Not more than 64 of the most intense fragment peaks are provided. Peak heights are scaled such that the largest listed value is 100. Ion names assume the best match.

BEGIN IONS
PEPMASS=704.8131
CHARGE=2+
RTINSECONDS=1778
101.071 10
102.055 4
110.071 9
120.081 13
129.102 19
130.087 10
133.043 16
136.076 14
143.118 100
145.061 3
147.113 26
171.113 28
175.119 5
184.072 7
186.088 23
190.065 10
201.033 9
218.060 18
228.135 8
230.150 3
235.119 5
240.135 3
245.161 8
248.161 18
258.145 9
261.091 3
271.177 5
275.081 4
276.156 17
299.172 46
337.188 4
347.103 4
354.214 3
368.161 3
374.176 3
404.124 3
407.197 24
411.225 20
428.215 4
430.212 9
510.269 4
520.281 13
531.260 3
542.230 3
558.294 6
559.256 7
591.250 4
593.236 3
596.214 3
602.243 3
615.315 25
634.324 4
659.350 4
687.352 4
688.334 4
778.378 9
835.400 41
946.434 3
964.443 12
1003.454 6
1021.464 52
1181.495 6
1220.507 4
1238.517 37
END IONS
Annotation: 102.06 imm. E, 120.08 imm. F, 129.10 y1-H2O, 130.09 y1-NH3, 133.04 imm. C(cam), 136.08 imm. Y, 143.12 a2, 147.11 y1, 171.11 b2, 190.07 internal GC[+57.0215]-CO, 218.06 internal GC[+57.0215], 228.14 b3, 230.15 y2-H2O, 248.16 y2, 275.08 internal GC[+57.0215]G, 347.10 internal C[+57.0215]GE, 368.16 internal YGF, 404.12 internal GC[+57.0215]GE, 411.23 y3, 558.29 y4, 591.25 y10(2+), 615.32 y5, 778.38 y6, 835.40 y7, 946.43 y8-H2O, 964.44 y8, 1003.45 y9-H2O, 1021.46 y9, 1181.50 y10, 1220.51 y11-H2O, 1238.52 y11
Candidate peptides:
#1 GIGC[+57.0215]GEGYGFYTK (99%)
Modified residues: carbamidomethylation on C4
Cleavages seen: 11 of 12
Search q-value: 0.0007
Cleavage: one end was not made by the enzyme
Order not fixed by the main ion series: G1-I2

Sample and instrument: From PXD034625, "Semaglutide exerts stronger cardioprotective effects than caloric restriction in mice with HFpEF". Species sampled: Mus musculus. Sample conditions: material: blood plasma. Proteolysis was carried out with trypsin. Fragmentation: HCD.